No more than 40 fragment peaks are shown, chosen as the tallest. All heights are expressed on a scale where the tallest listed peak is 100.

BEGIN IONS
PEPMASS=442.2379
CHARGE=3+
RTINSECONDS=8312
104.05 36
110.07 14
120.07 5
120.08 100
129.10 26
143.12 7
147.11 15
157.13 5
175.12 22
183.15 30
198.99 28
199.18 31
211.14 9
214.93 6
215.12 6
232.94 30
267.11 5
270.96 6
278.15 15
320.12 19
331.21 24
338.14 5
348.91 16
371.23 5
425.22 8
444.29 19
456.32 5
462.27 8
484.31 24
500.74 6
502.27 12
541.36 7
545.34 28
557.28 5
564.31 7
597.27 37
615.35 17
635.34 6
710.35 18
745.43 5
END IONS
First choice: KLEIMLGDFMK - 0.99
Calculated mass: 1323.6931 Da | Mass error: -0.9 ppm | Bonds covered: 7 of 10 | Precursor neutral mass: 1323.692 Da
Annotation: 120.08 is imm(F), 597.27 is y5, 104.05 is imm(M), 129.10 is y1-H2O, 484.31 is b4, 320.12 is internal GDF, 710.35 is y6, 615.35 is b5, 278.15 is y2, 147.11 is y1, 425.22 is y3, 371.23 is b3, 456.32 is a4

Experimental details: Derived from Saccharomyces cerevisiae. Sample details: material: whole cell lysate, affinity pulldown eluate; medium: YPD; time: mid-exponential phase. For digestion, trypsin was used. Spectra from Q Exactive.